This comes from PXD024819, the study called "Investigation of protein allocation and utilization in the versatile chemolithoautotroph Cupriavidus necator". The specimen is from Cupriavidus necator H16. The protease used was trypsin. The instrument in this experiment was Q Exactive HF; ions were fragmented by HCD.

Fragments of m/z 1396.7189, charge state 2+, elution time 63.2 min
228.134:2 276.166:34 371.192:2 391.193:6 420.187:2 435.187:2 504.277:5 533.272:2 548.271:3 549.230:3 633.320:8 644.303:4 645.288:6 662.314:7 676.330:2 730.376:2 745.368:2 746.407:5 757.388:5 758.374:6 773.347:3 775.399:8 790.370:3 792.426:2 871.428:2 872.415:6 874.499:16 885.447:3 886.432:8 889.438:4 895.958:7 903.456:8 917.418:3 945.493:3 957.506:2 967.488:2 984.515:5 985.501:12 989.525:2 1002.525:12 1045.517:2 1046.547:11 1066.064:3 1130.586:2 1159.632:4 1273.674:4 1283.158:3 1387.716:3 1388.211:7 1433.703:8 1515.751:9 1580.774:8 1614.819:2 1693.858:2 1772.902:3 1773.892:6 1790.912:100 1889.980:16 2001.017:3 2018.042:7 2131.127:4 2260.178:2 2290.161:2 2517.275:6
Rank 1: INTGFELQVPLFC[+57.0215]NIGDKIEIDTR, 0.99
Modified residues: carbamidomethylation on C13
Elemental formula: C124H198N32O39S
Theoretical neutral mass: 2791.4215 Da
Precursor mass error: +0.6 ppm
Intensity explained: 88%
Protein's organism: Cupriavidus necator
Precursor neutral mass: 2791.423 Da
Stretches of unproven order: I1-N2, T3-F5, T23-R24
Marked peaks:
276.166 → y2 +TR
391.193 → y3 +D
504.277 → y4 +I
633.320 → y5 +E
746.407 → y6 +I
874.499 → y7 +K
989.525 → y8 +D
1046.547 → y9 +G
1159.632 → y10 +I
1273.674 → y11 +N
1433.703 → y12 +C[+57.0215]
1580.774 → y13 +F
1693.858 → y14 +L
1790.912 → y15 +P
895.958 → y15^2
1889.980 → y16 +V
945.493 → y16^2
2018.042 → y17 +Q
2131.127 → y18 +L
1066.064 → y18^2
2260.178 → y19 +E
1130.586 → y19^2
1283.158 → y22^2 +TGF
228.134 → b2 +IN
533.272 → b5 +TGF
662.314 → b6 +E
775.399 → b7 +L
903.456 → b8 +Q
1002.525 → b9 +V
2517.275 → b22
1772.902 → y15-H2O
1773.892 → y15-NH3
2001.017 → y17-NH3
644.303 → b6-H2O
645.288 → b6-NH3
757.388 → b7-H2O
758.374 → b7-NH3
885.447 → b8-H2O
886.432 → b8-NH3
984.515 → b9-H2O
985.501 → b9-NH3
1387.716 → parent-H2O^2
1388.211 → parent-NH3^2
371.192 → internal-ELQ
420.187 → internal-NTGF
435.187 → internal-TGFE
745.368 → internal-PLFC[+57.0215]NI